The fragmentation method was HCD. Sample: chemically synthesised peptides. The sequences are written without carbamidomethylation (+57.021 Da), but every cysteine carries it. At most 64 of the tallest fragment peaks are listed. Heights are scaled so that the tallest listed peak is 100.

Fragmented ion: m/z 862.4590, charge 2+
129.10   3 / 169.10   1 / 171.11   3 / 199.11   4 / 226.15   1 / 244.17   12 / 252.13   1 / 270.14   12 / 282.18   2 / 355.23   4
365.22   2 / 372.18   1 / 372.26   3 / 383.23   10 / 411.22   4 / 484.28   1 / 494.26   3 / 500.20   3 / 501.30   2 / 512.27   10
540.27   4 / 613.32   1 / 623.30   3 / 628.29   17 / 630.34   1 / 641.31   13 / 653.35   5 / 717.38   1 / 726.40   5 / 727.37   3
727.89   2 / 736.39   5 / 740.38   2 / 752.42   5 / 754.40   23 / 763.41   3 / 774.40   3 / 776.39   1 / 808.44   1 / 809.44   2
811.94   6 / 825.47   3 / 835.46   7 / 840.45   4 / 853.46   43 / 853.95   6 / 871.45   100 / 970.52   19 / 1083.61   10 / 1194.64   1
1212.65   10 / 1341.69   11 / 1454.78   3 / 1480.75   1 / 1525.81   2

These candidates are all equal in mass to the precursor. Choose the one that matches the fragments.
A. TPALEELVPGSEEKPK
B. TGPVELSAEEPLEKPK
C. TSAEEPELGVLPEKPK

Choice A (TPALEELVPGSEEKPK). For the b and y ions, the match counts are 24 for A, 5 for B and 5 for C.

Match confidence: very high
Interpreted peaks: y1-H2O = 129.10 | int(PA) = 169.10 | a2 = 171.11 | b2 = 199.11 | y2-H2O = 226.15 | y2 = 244.17 | b3-H2O = 252.13 | b3 = 270.14 | int(PAL) = 282.18 | y3-NH3 = 355.23 | b4-H2O = 365.22 | int(LEE) = 372.18 | y3 = 372.26 | b4 = 383.23 | int(PALE) = 411.22 | y4-NH3 = 484.28 | b5-H2O = 494.26 | int(PGSEE) = 500.20 | y4 = 501.30 | b5 = 512.27 | int(PALEE) = 540.27 | y5-NH3 = 613.32 | b6-H2O = 623.30 | int(PGSEEK) = 628.29 | y5 = 630.34 | b6 = 641.31 | int(PALEEL) = 653.35 | y6 = 717.38 | a7 = 726.40 | y13^2 = 727.89 | b7-H2O = 736.39 | b7 = 754.40 | y14^2 = 763.41 | y7 = 774.40 | y15^2 = 811.94 | a8 = 825.47 | b8-H2O = 835.46 | b8 = 853.46 | parent-NH3^2 = 853.95 | y8 = 871.45 | y9 = 970.52 | y10 = 1083.61 | y11-H2O = 1194.64 | y11 = 1212.65 | y12 = 1341.69 | y13 = 1454.78 | b14 = 1480.75 | y14 = 1525.81